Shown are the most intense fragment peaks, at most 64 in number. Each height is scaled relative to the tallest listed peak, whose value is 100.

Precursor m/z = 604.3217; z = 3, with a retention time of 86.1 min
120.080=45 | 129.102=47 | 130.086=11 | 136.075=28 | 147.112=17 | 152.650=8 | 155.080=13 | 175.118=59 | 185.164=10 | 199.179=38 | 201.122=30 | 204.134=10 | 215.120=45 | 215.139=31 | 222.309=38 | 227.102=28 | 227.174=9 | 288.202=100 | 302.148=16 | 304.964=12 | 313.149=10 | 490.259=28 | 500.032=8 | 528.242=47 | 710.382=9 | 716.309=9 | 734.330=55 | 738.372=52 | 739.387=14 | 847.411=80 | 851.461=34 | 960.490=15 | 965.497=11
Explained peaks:
y1: 175.118
y2: 288.202
y4: 490.259
y6: 734.330
y7: 847.411
y8: 960.490
b2: 155.080
b3: 302.148
b5: 528.242
b7: 738.372
b8: 851.461
a7: 710.382
internal-LL-CO: 199.179
internal-PE: 227.102
internal-LL: 227.174
imm F: 120.080
Candidate: PGFPEPLLILEDSDLR (very strong, 99%)
PTMs: none; Elemental formula: C83H131N19O26; Precursor error: -4.4 ppm; Backbone bonds with an ion: 10 of 15; Source protein: Pleckstrin homology domain-containing family G member 2 (Plekhg2, Q6KAU7); Species: Mus musculus

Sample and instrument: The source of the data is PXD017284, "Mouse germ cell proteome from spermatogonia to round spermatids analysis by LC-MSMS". The sample under study is from Mus musculus. Sample details: material: male germ cells; fraction: fraction 1. Digested with trypsin. Instrument and fragmentation method: Q Exactive HF, HCD.